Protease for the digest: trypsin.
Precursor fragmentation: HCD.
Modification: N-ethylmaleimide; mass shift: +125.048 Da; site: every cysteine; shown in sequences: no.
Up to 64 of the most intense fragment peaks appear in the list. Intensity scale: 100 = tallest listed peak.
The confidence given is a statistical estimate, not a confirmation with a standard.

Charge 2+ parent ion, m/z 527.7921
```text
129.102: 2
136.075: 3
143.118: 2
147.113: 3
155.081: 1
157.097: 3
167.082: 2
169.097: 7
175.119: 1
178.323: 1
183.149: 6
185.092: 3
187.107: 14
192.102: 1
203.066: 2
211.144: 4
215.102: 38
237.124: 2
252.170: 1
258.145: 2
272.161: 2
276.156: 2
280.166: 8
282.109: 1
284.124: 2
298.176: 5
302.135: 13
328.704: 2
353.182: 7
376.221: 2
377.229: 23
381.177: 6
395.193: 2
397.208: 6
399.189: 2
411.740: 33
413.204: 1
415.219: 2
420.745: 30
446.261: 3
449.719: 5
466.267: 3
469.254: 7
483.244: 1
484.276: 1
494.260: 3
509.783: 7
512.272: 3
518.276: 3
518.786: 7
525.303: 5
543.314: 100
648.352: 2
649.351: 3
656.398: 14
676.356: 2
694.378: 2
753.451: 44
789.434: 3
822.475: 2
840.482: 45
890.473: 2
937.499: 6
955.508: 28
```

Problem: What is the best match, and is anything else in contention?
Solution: VDSPIPGLEK
Reliability: 0.99
Alternative assignments: none

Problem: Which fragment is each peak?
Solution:
m/z 147.113: y1
m/z 276.156: y2
m/z 446.261: y4
m/z 543.314: y5
m/z 272.161: y5^2
m/z 656.398: y6
m/z 328.704: y6^2
m/z 753.451: y7
m/z 377.229: y7^2
m/z 840.482: y8
m/z 420.745: y8^2
m/z 955.508: y9
m/z 215.102: b2
m/z 302.135: b3
m/z 399.189: b4
m/z 512.272: b5
m/z 129.102: y1-H2O
m/z 258.145: y2-H2O
m/z 525.303: y5-H2O
m/z 822.475: y8-H2O
m/z 411.740: y8-H2O^2
m/z 937.499: y9-H2O
m/z 469.254: y9-H2O^2
m/z 284.124: b3-H2O
m/z 381.177: b4-H2O
m/z 494.260: b5-H2O
m/z 187.107: a2
m/z 484.276: a5
m/z 518.786: parent-H2O^2
m/z 155.081: internal PG
m/z 157.097: internal SP-CO
m/z 167.082: internal SP-H2O
m/z 183.149: internal PI-CO
m/z 185.092: internal SP
m/z 203.066: internal DS
m/z 211.144: internal PI
m/z 280.166: internal SPI-H2O
m/z 298.176: internal SPI
m/z 397.208: internal PGLE
m/z 413.204: internal DSPI

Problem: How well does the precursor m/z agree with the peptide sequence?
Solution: From the calculated m/z, 527.7926, an error of -0.9 ppm follows.

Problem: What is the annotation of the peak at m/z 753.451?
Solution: The peak at m/z 753.451 belongs to y7, i.e. the last 7 residues (PIPGLEK), charge 1+.